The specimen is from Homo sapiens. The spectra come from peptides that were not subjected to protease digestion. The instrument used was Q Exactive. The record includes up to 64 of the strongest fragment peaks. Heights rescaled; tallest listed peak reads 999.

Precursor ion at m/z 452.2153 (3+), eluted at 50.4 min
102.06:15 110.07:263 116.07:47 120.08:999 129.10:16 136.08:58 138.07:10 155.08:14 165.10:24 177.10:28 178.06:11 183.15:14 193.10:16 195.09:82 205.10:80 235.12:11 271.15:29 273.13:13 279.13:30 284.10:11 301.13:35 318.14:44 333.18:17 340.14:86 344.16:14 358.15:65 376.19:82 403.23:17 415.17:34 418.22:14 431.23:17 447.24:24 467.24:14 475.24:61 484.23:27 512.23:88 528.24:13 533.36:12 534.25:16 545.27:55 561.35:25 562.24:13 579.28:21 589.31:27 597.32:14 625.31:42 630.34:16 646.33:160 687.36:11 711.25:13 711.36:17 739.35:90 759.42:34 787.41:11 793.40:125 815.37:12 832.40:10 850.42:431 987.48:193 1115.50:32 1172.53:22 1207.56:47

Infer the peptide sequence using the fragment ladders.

Precursor record: m/z 452.2153 | charge 3+ | neutral mass 1353.624 Da.

Start at 19.018 (water plus a proton) and follow the y series from the C-terminus:
y2 279.13: +260.11 = a gap that could be L/I + M(+15.99), or P + Y
y3 376.19: +97.06 = P
y5 589.31: +213.12 = a gap that could be G + R, or N + V
y6 646.33: +57.02 = G
y7 793.40: +147.07 = F
y8 850.42: +57.02 = G
y9 987.48: +137.06 = H
y11 1207.56: +220.08 = a gap that could be G + Y
From: last y ion; to: whole peptide (MH+); difference: 147.07 = F

b series, read from the N-terminus, beginning at a proton (1.007):
b2 205.10: +204.09 = a gap that could be F + G
b ion 562.24: +357.14 = an unread stretch

Across the two ladders, b 205.10 to the complement of y 1207.56: 57.02 = G
Across the two ladders, b 205.10 to the complement of y 987.48: 163.06 = Y

The steps fix FGYHGFG[213.12]P[260.11], where a mass stands for residues that they leave open.

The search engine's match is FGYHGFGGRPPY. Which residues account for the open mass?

GR weighs 213.123, for the gap of 213.12.
PY weighs 260.116, for the gap of 260.11.
The peptide's calculated mass is 1353.625 Da.

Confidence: 0.99
What each peak is:
279.13,y2
376.19,y3
589.31,y5
646.33,y6
793.40,y7
850.42,y8
987.48,y9
1207.56,y11
205.10,b2
562.24,b5
177.10,a2
534.25,a5
195.09,int HG
271.15,int GGR
273.13,int YH-CO
301.13,int YH
358.15,int GYH
415.17,int GYHG
418.22,int FGGR
110.07,H immonium
120.08,F immonium
136.08,Y immonium